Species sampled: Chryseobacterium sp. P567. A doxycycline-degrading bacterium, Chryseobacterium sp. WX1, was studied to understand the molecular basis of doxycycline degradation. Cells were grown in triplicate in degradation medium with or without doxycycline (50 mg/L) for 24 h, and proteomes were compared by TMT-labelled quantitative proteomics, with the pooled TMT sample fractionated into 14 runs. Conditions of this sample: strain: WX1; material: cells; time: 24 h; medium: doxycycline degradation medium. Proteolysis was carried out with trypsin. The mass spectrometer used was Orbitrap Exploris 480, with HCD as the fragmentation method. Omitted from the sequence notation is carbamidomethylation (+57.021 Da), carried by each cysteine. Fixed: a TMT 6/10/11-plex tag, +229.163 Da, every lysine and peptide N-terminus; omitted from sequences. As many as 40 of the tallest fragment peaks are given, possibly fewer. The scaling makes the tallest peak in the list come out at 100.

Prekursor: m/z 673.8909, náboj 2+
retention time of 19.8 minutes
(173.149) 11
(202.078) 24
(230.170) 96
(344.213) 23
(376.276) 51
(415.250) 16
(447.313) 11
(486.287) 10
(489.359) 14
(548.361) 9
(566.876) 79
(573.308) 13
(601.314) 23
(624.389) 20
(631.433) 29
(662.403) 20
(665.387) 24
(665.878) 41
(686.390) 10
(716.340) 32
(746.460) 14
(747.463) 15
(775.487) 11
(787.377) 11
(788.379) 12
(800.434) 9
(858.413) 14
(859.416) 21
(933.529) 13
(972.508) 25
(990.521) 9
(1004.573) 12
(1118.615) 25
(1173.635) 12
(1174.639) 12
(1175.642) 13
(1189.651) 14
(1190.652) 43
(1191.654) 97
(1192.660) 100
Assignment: NAADDAALK
How sure: 0.90
Close rivals: n/a
Monoisotopic mass: 1345.7607 Da; Explained intensity: 33%; Bonds covered: 8 of 8; Neutral mass: 1345.767 Da; Residues whose order the peaks leave open: none
Marked peaks: y1 = 376.276, y2 = 489.359, y4 = 631.433, y5 = 746.460, b1 = 344.213, b2 = 415.250, b3 = 486.287, b4 = 601.314, b5 = 716.340, b6 = 787.377, b7 = 858.413, cleaved tag = 230.170, b6 isotope = 788.379